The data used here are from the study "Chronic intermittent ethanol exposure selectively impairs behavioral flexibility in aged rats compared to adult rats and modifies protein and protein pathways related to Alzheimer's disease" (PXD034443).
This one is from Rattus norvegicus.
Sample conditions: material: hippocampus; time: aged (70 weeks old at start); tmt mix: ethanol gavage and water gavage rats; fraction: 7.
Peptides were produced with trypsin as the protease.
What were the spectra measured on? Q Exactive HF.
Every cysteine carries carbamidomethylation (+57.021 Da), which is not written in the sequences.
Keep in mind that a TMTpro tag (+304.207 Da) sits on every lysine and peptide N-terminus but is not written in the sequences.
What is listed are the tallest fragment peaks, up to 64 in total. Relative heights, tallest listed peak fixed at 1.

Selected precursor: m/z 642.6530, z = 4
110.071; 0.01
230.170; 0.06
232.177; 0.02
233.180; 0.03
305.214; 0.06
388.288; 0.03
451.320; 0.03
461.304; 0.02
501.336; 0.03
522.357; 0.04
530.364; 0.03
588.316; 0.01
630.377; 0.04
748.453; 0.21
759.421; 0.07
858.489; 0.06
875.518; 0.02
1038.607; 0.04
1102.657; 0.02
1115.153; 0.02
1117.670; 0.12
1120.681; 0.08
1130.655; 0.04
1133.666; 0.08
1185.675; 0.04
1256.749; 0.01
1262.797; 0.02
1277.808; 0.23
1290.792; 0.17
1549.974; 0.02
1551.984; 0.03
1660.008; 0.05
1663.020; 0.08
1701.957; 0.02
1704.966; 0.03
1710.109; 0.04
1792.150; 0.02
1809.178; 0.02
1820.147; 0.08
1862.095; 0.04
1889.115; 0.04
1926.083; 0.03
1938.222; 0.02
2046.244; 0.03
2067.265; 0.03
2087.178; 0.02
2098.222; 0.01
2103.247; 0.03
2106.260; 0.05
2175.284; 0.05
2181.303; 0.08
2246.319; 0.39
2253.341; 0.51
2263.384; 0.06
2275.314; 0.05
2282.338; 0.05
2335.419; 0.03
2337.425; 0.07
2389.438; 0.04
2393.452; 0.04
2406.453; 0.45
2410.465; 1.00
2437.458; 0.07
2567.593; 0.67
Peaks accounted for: {"y1 +K": 451.320, "y2 +A": 522.357, "y4 +PE": 748.453, "y6 +PK": 1277.808, "y7 +K": 1710.109, "y8 +V": 1809.178, "y9 +E": 1938.222, "y10 +E": 2067.265, "b2 +PV": 501.336, "b3 +E": 630.377, "b4 +E": 759.421, "b5 +V": 858.489, "b6 +K": 1290.792, "b8 +PK": 1820.147, "b10 +PE": 2046.244, "y8-NH3": 1792.150, "a6": 1262.797, "precursor": 2567.593, "intact tag": 305.214}
Proposed peptides:
1. PVEEVKPKPEAK (99%)
Chemical formula: C93[13C]28H203N19[15N]8O31 | Monoisotopic mass: 2566.5841 Da | Matched intensity: 32% | Bonds covered: 8 of 11 | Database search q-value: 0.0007 | Species: Rattus norvegicus | Specificity: one end was not made by the enzyme | Residues whose order the peaks leave open: P1-V2, P7-K8, P9-E10